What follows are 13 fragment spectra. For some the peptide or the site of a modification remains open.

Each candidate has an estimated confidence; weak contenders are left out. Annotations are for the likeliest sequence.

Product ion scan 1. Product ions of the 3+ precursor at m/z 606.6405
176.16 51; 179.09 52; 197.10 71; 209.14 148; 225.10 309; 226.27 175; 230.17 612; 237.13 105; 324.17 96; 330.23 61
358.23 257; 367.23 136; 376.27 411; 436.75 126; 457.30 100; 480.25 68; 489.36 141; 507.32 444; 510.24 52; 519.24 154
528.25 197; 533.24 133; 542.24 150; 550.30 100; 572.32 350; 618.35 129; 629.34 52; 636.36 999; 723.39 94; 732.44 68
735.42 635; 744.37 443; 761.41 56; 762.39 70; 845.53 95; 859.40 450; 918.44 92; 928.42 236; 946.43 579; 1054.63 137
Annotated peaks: 376.27 -> y1 +K(tmt), 507.32 -> y2 +M, 636.36 -> y3 +E, 735.42 -> y4 +V, 436.75 -> y5++ +H, 358.23 -> b1 +(tmt)-Q, 457.30 -> b2 +V, 572.32 -> b3 +D, 629.34 -> b4 +G, 744.37 -> b5 +D, 859.40 -> b6 +N(deam), 946.43 -> b7 +S, 542.24 -> b8++ +H, 618.35 -> y3-H2O, 928.42 -> b7-H2O, 533.24 -> b8-H2O++, 330.23 -> a1, 918.44 -> a7, 197.10 -> SH-CO internal, 209.14 -> HV-CO internal, 225.10 -> SH internal, 237.13 -> HV internal, 324.17 -> SHV internal, 230.17 -> tag ion
Proposed sequence: (tmt)-QVDGDN(deam)SHVEMK(tmt)
Confidence in the match: almost certain, 99%
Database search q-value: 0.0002

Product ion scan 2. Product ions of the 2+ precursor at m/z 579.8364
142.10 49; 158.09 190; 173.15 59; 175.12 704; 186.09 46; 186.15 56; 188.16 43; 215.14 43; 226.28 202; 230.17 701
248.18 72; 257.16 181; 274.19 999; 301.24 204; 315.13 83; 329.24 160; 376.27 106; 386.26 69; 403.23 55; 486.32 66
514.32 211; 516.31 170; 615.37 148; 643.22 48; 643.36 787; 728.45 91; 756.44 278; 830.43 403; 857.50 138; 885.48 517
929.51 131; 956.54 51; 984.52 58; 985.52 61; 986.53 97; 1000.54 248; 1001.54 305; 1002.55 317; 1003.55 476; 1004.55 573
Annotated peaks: 175.12 -> y1 +R, 274.19 -> y2 +V, 403.23 -> y3 +E, 516.31 -> y4 +I, 830.43 -> y7 +GQE, 329.24 -> b1 +(tmt)-V, 386.26 -> b2 +G, 514.32 -> b3 +Q, 643.36 -> b4 +E, 756.44 -> b5 +I, 885.48 -> b6 +E, 158.09 -> y1-NH3, 257.16 -> y2-NH3, 301.24 -> a1, 486.32 -> a3, 615.37 -> a4, 728.45 -> a5, 857.50 -> a6, 186.09 -> GQ internal, 315.13 -> GQE internal, 230.17 -> tag ion
Proposed sequence: (tmt)-VGQEIEVR
Confidence in the match: almost certain, 99%
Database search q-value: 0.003

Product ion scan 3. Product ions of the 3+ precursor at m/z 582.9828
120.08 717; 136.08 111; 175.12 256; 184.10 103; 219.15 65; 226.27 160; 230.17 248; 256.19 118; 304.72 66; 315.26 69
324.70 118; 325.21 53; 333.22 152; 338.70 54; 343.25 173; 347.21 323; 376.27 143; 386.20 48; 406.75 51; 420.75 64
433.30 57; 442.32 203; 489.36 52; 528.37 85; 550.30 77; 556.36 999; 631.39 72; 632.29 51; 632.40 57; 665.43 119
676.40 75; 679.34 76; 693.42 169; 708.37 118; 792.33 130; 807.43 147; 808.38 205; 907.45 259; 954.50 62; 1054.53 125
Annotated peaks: 175.12 -> y1 +R, 550.30 -> y3 +FK(succ), 679.34 -> y4 +E, 808.38 -> y5 +E, 907.45 -> y6 +V, 343.25 -> b1 +(tmt)-L, 442.32 -> b2 +V, 556.36 -> b3 +N, 693.42 -> b4 +H, 347.21 -> b4++, 420.75 -> b5++ +F, 386.20 -> y2-NH3, 676.40 -> b4-NH3, 338.70 -> b4-NH3++, 315.26 -> a1, 528.37 -> a3, 665.43 -> a4, 120.08 -> F immonium, 230.17 -> tag ion
Proposed sequence: (tmt)-LVNHFVEEFK(succ)R
Confidence in the match: highly likely, 90%
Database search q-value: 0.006

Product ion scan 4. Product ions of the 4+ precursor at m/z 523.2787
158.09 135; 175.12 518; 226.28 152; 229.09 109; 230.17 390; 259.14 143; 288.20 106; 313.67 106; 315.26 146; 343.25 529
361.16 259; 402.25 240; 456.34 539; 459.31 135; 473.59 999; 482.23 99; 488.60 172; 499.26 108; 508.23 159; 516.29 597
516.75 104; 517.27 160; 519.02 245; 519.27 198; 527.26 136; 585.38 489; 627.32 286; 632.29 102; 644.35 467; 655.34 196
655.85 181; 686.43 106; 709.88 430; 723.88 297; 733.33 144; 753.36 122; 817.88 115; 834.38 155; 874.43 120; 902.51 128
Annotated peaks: 175.12 -> y1 +R, 288.20 -> y2 +L, 402.25 -> y3 +N, 516.29 -> y4 +N, 644.35 -> y5 +Q, 516.75 -> y9++, 753.36 -> y13++, 817.88 -> y14++ +E, 874.43 -> y15++ +L, 343.25 -> b1 +(tmt)-L, 456.34 -> b2 +L, 585.38 -> b3 +E, 686.43 -> b4 +T, 902.51 -> b6 +TD, 723.88 -> b11++, 158.09 -> y1-NH3, 499.26 -> y4-NH3, 627.32 -> y5-NH3, 508.23 -> y9-NH3++, 315.26 -> a1, 519.02 -> precursor-NH3++++, 229.09 -> NN internal, 230.17 -> tag ion, 519.27 -> precursor-NH3++++ isotope
Proposed sequence: (tmt)-LLETTDRPD(-h2o)GHQNNLR
Confidence in the match: more likely than not, 80%
Could also be: something else - less likely, 20%

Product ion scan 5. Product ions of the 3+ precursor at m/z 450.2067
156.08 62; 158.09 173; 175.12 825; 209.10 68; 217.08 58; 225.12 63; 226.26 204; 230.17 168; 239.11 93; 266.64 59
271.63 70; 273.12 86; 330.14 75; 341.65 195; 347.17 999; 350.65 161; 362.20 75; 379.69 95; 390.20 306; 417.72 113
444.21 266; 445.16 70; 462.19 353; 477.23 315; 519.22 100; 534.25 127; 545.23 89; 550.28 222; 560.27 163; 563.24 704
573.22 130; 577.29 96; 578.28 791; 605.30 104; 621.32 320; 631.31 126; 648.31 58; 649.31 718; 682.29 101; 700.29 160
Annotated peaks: 175.12 -> y1 +R, 347.17 -> y3 +GD, 462.19 -> y4 +N(deam), 563.24 -> y5 +T, 700.29 -> y6 +H, 350.65 -> y6++, 390.20 -> b1 +(tmt)-C(cam), 477.23 -> b2 +S, 578.28 -> b3 +T, 649.31 -> b4 +A, 158.09 -> y1-NH3, 273.12 -> y2-NH3, 330.14 -> y3-NH3, 445.16 -> y4-NH3, 545.23 -> y5-H2O, 682.29 -> y6-H2O, 341.65 -> y6-H2O++, 560.27 -> b3-H2O, 631.31 -> b4-H2O, 362.20 -> a1, 550.28 -> a3, 621.32 -> a4, 444.21 -> precursor-H2O+++, 209.10 -> AH internal, 217.08 -> TN(deam) internal, 239.11 -> HT internal, 230.17 -> tag ion
Proposed sequence: (tmt)-C(cam)STAHTN(deam)GDR
Confidence in the match: almost certain, 99%
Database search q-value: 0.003

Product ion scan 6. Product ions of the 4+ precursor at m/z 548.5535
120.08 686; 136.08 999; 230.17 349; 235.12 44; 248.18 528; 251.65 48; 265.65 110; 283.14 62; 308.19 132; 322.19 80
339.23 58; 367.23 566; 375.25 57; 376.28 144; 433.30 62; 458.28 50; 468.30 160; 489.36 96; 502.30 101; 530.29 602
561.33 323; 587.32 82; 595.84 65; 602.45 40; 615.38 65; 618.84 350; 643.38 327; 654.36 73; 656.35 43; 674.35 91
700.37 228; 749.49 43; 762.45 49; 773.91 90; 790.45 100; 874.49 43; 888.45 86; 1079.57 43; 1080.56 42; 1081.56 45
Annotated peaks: 376.28 -> y1 +K(tmt), 489.36 -> y2 +I, 602.45 -> y3 +L, 595.84 -> y7++, 458.28 -> b2 +(tmt)-EV, 587.32 -> b3 +E, 674.35 -> b4 +S, 888.45 -> b6 +VD, 656.35 -> b4-H2O, 230.17 -> tag ion
Proposed sequence: (tmt)-EVESVDLPHC(cam)H(cam)LIK(tmt)
Confidence in the match: less likely, 25%
Could also be: (tmt)-EVESVDLPH(cam)C(cam)HLIK(tmt) - less likely, 15%; something else - about even, 60%
These differ only in where the modification sits.

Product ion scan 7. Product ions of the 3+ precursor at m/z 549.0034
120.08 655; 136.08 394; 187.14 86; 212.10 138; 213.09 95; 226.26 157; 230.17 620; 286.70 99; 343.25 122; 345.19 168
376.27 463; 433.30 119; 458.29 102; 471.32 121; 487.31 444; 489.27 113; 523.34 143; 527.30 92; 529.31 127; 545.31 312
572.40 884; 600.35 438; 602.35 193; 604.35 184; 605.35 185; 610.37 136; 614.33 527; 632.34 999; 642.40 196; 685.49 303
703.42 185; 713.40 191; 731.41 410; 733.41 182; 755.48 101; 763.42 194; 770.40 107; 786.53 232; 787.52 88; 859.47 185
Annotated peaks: 376.27 -> y1 +K(tmt), 572.40 -> y3 +LT(-h2o), 286.70 -> y3++, 685.49 -> y4 +L, 786.53 -> y5 +T, 345.19 -> b1 +(tmt)-D, 458.29 -> b2 +L, 545.31 -> b3 +S, 632.34 -> b4 +S, 731.41 -> b5 +V, 859.47 -> b6 +Q, 642.40 -> y10-NH3++, 527.30 -> b3-H2O, 614.33 -> b4-H2O, 713.40 -> b5-H2O, 604.35 -> a4, 703.42 -> a5, 230.17 -> tag ion
Proposed sequence: (tmt)-DLSSVQTLLT(-h2o)K(tmt)
Confidence in the match: highly likely, 90%
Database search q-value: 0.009

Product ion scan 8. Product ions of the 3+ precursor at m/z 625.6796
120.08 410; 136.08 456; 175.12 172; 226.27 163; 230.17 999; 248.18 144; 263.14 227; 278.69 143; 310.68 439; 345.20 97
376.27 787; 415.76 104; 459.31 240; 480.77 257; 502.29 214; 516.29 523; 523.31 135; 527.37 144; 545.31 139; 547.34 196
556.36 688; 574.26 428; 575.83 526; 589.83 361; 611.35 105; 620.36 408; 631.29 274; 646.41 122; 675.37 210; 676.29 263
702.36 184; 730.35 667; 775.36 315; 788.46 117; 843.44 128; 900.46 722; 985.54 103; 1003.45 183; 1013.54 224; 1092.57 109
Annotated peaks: 376.27 -> y1 +K(tmt), 523.31 -> y2 +M(ox), 620.36 -> y3 +P, 310.68 -> y3++, 345.20 -> b1 +(tmt)-D, 574.26 -> b3 +NN(deam), 631.29 -> b4 +G, 730.35 -> b5 +V, 843.44 -> b6 +I, 900.46 -> b7 +G, 1013.54 -> b8 +L, 459.31 -> y2-CH4SO, 556.36 -> y3-CH4SO, 278.69 -> y3-CH4SO++, 702.36 -> a5, 230.17 -> tag ion
Proposed sequence: (tmt)-DNN(deam)GVIGLLEPM(ox)K(tmt)
Confidence in the match: highly likely, 90%
Could also be: (tmt)-DN(deam)NGVIGLLEPM(ox)K(tmt) - less likely, 10%
These differ only in where the modification sits.
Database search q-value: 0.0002

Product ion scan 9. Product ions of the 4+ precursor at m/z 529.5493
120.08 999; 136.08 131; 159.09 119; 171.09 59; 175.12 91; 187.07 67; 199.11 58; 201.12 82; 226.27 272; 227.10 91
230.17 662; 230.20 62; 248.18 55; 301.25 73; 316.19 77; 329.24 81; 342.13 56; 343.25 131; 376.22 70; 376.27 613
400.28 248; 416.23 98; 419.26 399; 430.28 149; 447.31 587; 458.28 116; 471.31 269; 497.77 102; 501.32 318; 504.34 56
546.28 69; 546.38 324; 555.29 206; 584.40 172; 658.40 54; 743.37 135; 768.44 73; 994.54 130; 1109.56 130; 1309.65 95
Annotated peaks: 376.27 -> y1 +K(tmt), 447.31 -> y2 +A, 546.38 -> y3 +V, 343.25 -> b1 +(tmt)-L, 471.31 -> b2 +Q, 584.40 -> b3 +L, 768.44 -> b5 +DS(-h2o), 994.54 -> b7 +PE, 1109.56 -> b8 +D, 1309.65 -> b10 +AE, 430.28 -> y2-NH3, 187.07 -> DA internal, 199.11 -> PE-CO internal, 227.10 -> PE internal, 342.13 -> PED internal, 120.08 -> F immonium, 230.17 -> tag ion
Proposed sequence: (tmt)-LQLDS(-h2o)PEDAEFIVAK(tmt)
Confidence in the match: about even, 50%
Could also be: (tmt)-LQLD(-h2o)SPEDAEFIVAK(tmt) - less likely, 25%; (tmt)-LQLDSPE(-h2o)DAEFIVAK(tmt) - less likely, 15%
These differ only in where the modification sits.

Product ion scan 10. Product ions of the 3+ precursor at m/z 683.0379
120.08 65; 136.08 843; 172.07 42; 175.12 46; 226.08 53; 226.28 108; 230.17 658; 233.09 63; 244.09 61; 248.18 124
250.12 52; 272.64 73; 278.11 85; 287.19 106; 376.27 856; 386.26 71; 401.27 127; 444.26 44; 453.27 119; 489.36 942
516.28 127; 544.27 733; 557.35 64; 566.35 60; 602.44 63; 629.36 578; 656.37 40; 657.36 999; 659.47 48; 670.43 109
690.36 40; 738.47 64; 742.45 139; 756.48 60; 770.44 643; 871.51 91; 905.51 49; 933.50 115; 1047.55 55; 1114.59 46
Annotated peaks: 376.27 -> y1 +K(tmt), 489.36 -> y2 +I, 602.44 -> y3 +I, 659.47 -> y4 +G, 756.48 -> y5 +N(-nh3), 871.51 -> y6 +D, 1114.59 -> y8 +NE, 287.19 -> b1 +(tmt)-G, 544.27 -> b3 +PC(cam), 657.36 -> b4 +I, 770.44 -> b5 +I, 933.50 -> b6 +Y, 1047.55 -> b7 +N, 516.28 -> a3, 629.36 -> a4, 742.45 -> a5, 905.51 -> a6, 226.08 -> NE-H2O internal, 244.09 -> NE internal, 250.12 -> YN-CO internal, 278.11 -> YN internal, 136.08 -> Y immonium, 230.17 -> tag ion
Proposed sequence: (tmt)-GPC(cam)IIYNEDN(-nh3)GIIK(tmt)
Confidence in the match: more likely than not, 75%
Could also be: something else - less likely, 25%

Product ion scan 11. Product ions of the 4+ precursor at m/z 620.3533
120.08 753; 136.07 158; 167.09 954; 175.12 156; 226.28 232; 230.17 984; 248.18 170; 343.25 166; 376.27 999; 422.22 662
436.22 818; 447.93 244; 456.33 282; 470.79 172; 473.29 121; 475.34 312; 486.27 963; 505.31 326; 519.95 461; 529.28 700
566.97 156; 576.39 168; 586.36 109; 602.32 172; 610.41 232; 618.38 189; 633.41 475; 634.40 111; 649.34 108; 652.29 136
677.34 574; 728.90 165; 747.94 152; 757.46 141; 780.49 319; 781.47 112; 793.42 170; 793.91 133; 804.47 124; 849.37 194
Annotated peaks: 376.27 -> y1 +K(tmt), 475.34 -> y2 +V, 576.39 -> y3 +T, 633.41 -> y4 +G, 780.49 -> y5 +F, 677.34 -> b5, 436.22 -> b6++ +H(cam), 447.93 -> b8+++ +IK(tmt), 728.90 -> b9++ +D, 486.27 -> b9+++, 793.42 -> b10++ +E, 529.28 -> b10+++, 566.97 -> b11+++ +L, 473.29 -> K(tmt)D internal, 120.08 -> F immonium, 230.17 -> tag ion
Proposed sequence: (tmt)-EFGGGH(cam)IK(tmt)DELFGTVK(tmt)
Confidence in the match: more likely than not, 75%
Could also be: something else - less likely, 25%

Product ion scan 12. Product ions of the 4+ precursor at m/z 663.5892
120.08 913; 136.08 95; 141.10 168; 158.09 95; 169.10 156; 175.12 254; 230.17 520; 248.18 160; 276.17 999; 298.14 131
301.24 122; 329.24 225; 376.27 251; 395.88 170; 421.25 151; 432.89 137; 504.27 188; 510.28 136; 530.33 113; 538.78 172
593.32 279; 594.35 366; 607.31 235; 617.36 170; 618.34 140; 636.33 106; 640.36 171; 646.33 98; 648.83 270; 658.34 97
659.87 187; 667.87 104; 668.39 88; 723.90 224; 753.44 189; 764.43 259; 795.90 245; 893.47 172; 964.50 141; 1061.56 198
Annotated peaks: 175.12 -> y1 +R, 276.17 -> y2 +T, 504.27 -> y4 +ID, 617.36 -> y5 +I, 764.43 -> y6 +F, 893.47 -> y7 +E, 964.50 -> y8 +A, 1061.56 -> y9 +P, 329.24 -> b1 +(tmt)-V, 640.36 -> b5, 753.44 -> b6 +L, 510.28 -> b8++ +HE, 538.78 -> b9++ +G, 607.31 -> b10++ +H, 795.90 -> b13++ +TFE, 158.09 -> y1-NH3, 648.83 -> b11-H2O++, 301.24 -> a1, 141.10 -> PA-CO internal, 169.10 -> PA internal, 298.14 -> EPA internal, 120.08 -> F immonium, 230.17 -> tag ion
Proposed sequence: (tmt)-VS(-h2o)GQGLHEGHTFEPAEFIIDTR
Confidence in the match: highly likely, 85%
Could also be: something else - less likely, 15%
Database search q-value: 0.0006

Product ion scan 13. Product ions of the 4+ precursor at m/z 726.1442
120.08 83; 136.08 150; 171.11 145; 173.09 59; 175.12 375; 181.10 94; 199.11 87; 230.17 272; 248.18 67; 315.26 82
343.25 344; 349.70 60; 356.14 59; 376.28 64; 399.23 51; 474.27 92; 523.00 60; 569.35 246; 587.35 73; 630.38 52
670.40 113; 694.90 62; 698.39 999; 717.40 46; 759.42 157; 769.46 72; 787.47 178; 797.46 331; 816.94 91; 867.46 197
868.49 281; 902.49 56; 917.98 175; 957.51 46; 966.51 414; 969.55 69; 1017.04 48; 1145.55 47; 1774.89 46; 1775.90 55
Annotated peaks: 175.12 -> y1 +R, 474.27 -> y4 +AID, 587.35 -> y5 +I, 787.47 -> y7 +SL, 902.49 -> y8 +D, 630.38 -> y9++ +K(tmt), 694.90 -> y10++ +E, 759.42 -> y11++ +E, 816.94 -> y12++ +D, 867.46 -> y13++ +T, 917.98 -> y14++ +T, 966.51 -> y15++ +P, 1017.04 -> y16++ +T, 343.25 -> b1 +(tmt)-L, 569.35 -> b3 +PE, 698.39 -> b4 +E, 797.46 -> b5 +V, 868.49 -> b6 +A, 969.55 -> b7 +T, 769.46 -> y7-H2O, 957.51 -> y15-H2O++, 315.26 -> a1, 670.40 -> a4, 171.11 -> VA internal, 173.09 -> AT internal, 181.10 -> TP-H2O internal, 199.11 -> TP internal, 356.14 -> PEE internal, 230.17 -> tag ion
Proposed sequence: (tmt)-LPEEVATPTTDEEK(tmt)DSLIAIDR picked at isotope +1
Confidence in the match: almost certain, 99%
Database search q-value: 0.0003

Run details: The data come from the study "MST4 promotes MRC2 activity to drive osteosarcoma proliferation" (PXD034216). Taxonomy: Homo sapiens. Sample conditions: strain: SaOS-2; material: osteosarcoma cells; tmt mix: MST4 overexpression and empty vector control, three replicates each. Cleavage enzyme: trypsin. Data were collected with HCD fragmentation on Orbitrap Fusion.